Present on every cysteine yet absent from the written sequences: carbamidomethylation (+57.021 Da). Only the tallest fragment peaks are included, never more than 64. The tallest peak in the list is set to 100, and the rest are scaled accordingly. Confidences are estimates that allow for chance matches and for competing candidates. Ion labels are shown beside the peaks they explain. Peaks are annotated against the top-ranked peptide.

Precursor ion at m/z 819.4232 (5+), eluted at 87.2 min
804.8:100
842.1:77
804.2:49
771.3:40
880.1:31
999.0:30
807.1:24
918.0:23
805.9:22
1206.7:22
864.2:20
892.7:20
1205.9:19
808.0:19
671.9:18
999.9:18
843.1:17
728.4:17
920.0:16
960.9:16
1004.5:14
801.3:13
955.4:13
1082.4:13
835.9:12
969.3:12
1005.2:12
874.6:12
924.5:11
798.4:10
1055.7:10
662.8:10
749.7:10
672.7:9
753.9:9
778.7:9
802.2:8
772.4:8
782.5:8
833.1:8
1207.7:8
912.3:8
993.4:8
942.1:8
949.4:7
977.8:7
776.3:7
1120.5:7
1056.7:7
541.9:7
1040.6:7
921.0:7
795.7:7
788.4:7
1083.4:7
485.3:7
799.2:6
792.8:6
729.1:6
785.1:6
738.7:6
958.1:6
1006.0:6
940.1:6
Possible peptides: unassigned

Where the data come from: The proteins had been digested by trypsin. Fragmentation = CID. Expect fragment mass errors of up to 0.5 m/z.